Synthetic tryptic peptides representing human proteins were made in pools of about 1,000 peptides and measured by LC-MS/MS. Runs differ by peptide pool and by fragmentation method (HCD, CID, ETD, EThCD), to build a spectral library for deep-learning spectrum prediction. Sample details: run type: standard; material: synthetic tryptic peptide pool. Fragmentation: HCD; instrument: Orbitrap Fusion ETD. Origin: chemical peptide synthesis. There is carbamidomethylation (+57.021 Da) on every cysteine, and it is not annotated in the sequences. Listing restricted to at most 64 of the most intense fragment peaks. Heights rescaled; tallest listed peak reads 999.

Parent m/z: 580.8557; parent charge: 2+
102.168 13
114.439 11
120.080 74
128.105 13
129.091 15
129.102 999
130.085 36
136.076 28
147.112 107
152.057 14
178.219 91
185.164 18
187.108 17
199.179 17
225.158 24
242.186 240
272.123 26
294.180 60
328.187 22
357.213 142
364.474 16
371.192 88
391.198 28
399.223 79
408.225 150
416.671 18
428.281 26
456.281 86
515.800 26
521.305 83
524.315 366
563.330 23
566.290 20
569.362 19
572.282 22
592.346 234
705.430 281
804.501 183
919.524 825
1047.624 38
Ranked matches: {"LKDVIALNFK": 0.99}
Modifications: none | Calculated monoisotopic mass: 1159.6965 Da | Precursor mass error: +0.3 ppm | Explained intensity: 90% | Cleavages seen: 9 of 9 | Stretches of unproven order: none
Peak identities: Imm-F (120.080) | y1-H2O (129.102) | y1-NH3 (130.085) | y1 (147.112) | b2-NH3 (225.158) | b2 (242.186) | y2 (294.180) | internal DVI (328.187) | b3 (357.213) | y3-NH3 (391.198) | internal DVIA (399.223) | y3 (408.225) | b4 (456.281) | y9-NH3^2+ (515.800) | y4 (521.305) | y9^2+ (524.315) | b5 (569.362) | y5 (592.346) | y6 (705.430) | y7 (804.501) | y8 (919.524) | y9 (1047.624)